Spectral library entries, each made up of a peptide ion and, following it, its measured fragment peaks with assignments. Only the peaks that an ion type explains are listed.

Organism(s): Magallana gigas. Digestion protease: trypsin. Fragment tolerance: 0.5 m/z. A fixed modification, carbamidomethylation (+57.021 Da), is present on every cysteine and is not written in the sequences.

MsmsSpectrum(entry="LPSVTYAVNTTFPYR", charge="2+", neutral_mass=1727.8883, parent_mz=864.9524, msms=[(435.3,34.4,"y3"),(582.3,42.0,"y4"),(583.3,17.6,"y4 M+1"),(683.4,19.5,"y5"),(808.7,31.5,"y14²⁺"),(856.2,100.0,"prec-H2O²⁺"),(856.9,40.8,"prec-NH3²⁺"),(898.5,70.8,"y7"),(899.5,32.3,"y7 M+1"),(997.4,57.8,"y8"),(998.6,34.6,"y8 M+1"),(1068.5,46.2,"y9"),(1069.5,39.3,"y9 M+1"),(1231.6,42.5,"y10"),(1232.6,26.2,"y10 M+1"),(1332.6,48.4,"y11"),(1333.6,31.7,"y11 M+1")])
Conf.: near certain

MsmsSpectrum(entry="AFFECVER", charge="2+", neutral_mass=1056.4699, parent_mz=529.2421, msms=[(191.1,20.1,"a2"),(219.1,20.5,"b2"),(304.3,10.1,"y2"),(366.4,17.4,"b3"),(403.3,6.8,"y3"),(420.4,84.5,"y6²⁺"),(493.9,15.4,"y7²⁺"),(495.3,11.2,"b4"),(520.5,33.2,"prec-H2O²⁺"),(563.3,24.5,"y4"),(564.2,6.1,"y4 M+1"),(655.5,7.8,"b5"),(692.3,43.4,"y5"),(693.4,11.2,"y5 M+1"),(754.4,6.5,"b6"),(839.4,100.0,"y6"),(840.4,34.2,"y6 M+1"),(883.4,6.3,"b7")])
Conf.: near certain